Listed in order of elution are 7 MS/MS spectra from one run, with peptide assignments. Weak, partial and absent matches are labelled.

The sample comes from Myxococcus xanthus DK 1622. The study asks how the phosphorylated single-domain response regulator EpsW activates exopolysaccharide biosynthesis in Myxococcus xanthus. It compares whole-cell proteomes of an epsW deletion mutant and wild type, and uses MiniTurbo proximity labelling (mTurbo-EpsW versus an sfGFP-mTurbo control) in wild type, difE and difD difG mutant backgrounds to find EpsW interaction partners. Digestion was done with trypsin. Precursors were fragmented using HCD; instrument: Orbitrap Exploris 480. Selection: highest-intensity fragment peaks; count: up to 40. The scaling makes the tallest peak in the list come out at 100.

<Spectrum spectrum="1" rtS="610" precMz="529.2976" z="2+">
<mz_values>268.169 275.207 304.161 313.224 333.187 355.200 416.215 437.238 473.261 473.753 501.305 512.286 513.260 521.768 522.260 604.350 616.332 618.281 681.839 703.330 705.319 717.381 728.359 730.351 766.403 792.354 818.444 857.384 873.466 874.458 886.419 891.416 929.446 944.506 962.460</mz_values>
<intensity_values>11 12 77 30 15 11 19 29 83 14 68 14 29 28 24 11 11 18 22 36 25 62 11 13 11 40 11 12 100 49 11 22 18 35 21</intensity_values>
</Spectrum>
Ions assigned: 275.207: y2 | 501.305: y4 | 616.332: y5 | 717.381: y6 | 873.466: y8 | 437.238: y8²⁺ | 944.506: y9 | 355.200: int(PEK)
Best hit: LAGVTDPEKK (confident, 99%)
Modified residues: none
Matched intensity: 33%
Protein match: GMP synthase [glutamine-hydrolyzing] (guaA, Q1D5W6)
Neutral mass: 1056.581 Da

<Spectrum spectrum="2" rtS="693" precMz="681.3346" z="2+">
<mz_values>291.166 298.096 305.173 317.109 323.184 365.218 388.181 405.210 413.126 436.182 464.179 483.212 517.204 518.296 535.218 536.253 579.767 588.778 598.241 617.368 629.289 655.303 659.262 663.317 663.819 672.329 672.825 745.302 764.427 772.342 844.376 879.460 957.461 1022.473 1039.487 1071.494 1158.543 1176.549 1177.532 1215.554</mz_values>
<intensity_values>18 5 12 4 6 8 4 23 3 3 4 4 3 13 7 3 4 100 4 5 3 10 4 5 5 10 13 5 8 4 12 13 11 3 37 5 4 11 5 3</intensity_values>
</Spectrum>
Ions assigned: 291.166: y3 | 405.210: y4 | 518.296: y5 | 617.368: y6 | 764.427: y7 | 879.460: y8 | 1039.487: y9 | 1176.549: y10 | 588.778: y10²⁺ | 323.184: b3 | 483.212: b4 | 598.241: b5 | 745.302: b6 | 844.376: b7 | 957.461: b8 | 1071.494: b9 | 536.253: b9²⁺ | 1158.543: b10 | 579.767: b10²⁺ | 1215.554: b11 | 388.181: y4-NH3 | 1022.473: y9-NH3 | 305.173: b3-H2O | 672.329: precursor-H2O²⁺ | 672.825: precursor-NH3²⁺ | 298.096: int(HC[+57.0215]) | 413.126: int(HC[+57.0215]D)
Best hit: GKHC[+57.0215]DFVINSGK (confident, 99%)
Modified residues: carbamidomethylation on C4
Matched intensity: 84%
Protein match: FHA domain protein (MXAN_3104, Q1D7R6)
Neutral mass: 1360.655 Da

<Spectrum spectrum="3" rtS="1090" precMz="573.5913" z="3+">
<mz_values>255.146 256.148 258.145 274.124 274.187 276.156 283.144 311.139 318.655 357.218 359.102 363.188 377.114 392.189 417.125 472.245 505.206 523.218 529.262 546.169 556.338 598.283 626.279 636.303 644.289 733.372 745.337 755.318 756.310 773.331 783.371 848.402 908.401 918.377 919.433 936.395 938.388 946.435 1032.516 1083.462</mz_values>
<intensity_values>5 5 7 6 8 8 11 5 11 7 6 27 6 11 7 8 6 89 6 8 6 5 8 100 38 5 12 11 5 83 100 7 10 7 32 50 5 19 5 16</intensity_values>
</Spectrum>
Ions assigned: 276.156: y2 | 363.188: y3 | 523.218: y4 | 636.303: y5 | 318.655: y5²⁺ | 783.371: y6 | 392.189: y6²⁺ | 946.435: y7 | 357.218: b3 | 472.245: b4 | 529.262: b5 | 644.289: b6 | 773.331: b7 | 936.395: b8 | 1083.462: b9 | 258.145: y2-H2O | 505.206: y4-H2O | 626.279: b6-H2O | 755.318: b7-H2O | 756.310: b7-NH3 | 918.377: b8-H2O | 745.337: a7 | 908.401: a8 | 274.124: int(IC[+57.0215]) | 283.144: int(YF-CO) | 311.139: int(YF) | 359.102: int(C[+57.0215]SE-H2O) | 377.114: int(C[+57.0215]SE) | 417.125: int(EDGD)
Best hit: KVEDGDEYFIC[+57.0215]SEK (confident, 99%)
Modified residues: carbamidomethylation on C11
Matched intensity: 88%
Protein match: FHA domain protein (MXAN_3104, Q1D7R6)
Neutral mass: 1717.752 Da
Likely interfering peptide: LLADTEDGLAK, 2+, precursor 573.31. Ions: 733.372: y7 | 848.402: y8 | 919.433: y9 | 1032.516: y10

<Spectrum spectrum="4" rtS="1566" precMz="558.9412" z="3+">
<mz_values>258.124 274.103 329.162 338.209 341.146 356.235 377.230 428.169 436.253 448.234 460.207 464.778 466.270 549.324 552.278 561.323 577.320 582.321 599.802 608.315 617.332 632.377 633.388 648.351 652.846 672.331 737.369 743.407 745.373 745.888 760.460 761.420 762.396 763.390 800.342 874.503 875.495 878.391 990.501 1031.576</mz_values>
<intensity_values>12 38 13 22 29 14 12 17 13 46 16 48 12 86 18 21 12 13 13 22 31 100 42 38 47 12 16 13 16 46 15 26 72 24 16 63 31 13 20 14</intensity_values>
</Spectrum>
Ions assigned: 448.234: y3 | 561.323: y4 | 648.351: y5 | 762.396: y6 | 990.501: y8 | 608.315: y10²⁺ | 274.103: b3 | 460.207: b5 | 800.342: b8 | 745.373: y6-NH3 | 599.802: y10-NH3²⁺ | 341.146: int(PQD)
Best hit: SGEVSPQDINSIIC[+57.0215]R (leaning, 80%); alternatively SGEVSPQDINSLIC[+57.0215]R (doubtful, 15%)
These differ only by I and L, which have the same mass.
Neutral mass: 1673.802 Da

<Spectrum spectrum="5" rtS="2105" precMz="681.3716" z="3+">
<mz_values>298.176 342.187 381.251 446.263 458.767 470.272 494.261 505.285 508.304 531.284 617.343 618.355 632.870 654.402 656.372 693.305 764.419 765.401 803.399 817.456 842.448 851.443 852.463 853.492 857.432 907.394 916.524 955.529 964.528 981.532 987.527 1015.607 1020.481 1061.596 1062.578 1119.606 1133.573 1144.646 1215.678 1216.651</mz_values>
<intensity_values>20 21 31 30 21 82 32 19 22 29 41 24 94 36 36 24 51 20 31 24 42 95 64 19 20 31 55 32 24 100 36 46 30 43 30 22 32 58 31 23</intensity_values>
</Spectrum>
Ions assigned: 470.272: y4 | 617.343: y5 | 764.419: y6 | 851.443: y7 | 964.528: y8 | 1061.596: y9 | 531.284: y9²⁺ | 656.372: b6 | 981.532: b9 | 298.176: int(PLS)
Best hit: TIRLDGPVEPLSFFPTPR (fairly confident, 90%)
Modified residues: none
Matched intensity: 34%
Protein match: Serine/threonine protein kinase (MXAN_6570, Q1CY31)
Neutral mass: 2041.093 Da

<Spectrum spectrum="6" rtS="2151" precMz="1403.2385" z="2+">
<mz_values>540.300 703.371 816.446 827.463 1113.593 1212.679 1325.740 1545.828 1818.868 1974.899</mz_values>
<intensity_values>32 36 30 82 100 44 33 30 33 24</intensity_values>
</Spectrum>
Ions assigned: 827.463: y8 | 1113.593: y11 | 1212.679: y12 | 1325.740: y13 | 1545.828: y15 | 540.300: b5 | 703.371: b6 | 816.446: b7
Best hit: DTPILYLQNTTGYLVGTQPEQGGIVK (fairly confident, 90%)
Modified residues: none
Matched intensity: 87%
Protein match: Acetyl-CoA carboxylase carboxyltransferase (accB, Q1DG59)
Neutral mass: 2804.462 Da

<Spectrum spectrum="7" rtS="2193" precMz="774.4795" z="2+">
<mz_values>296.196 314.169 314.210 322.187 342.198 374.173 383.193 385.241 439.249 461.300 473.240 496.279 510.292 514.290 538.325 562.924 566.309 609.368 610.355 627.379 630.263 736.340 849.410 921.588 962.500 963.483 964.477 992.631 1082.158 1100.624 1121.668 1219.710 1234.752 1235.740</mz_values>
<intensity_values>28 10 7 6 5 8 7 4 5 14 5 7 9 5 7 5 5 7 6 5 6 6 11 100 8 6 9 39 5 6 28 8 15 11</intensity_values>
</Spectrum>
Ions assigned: 921.588: y8 | 461.300: y8²⁺ | 992.631: y9 | 1121.668: y10 | 1234.752: y11 | 314.210: b3 | 627.379: b6 | 296.196: b3-H2O | 538.325: b5-H2O | 609.368: b6-H2O
Best hit: VTILEAPPNLLVIR (fairly confident, 90%)
Modified residues: none
Matched intensity: 61%
Protein match: Arginine repressor (argR, Q1D266)
Neutral mass: 1546.944 Da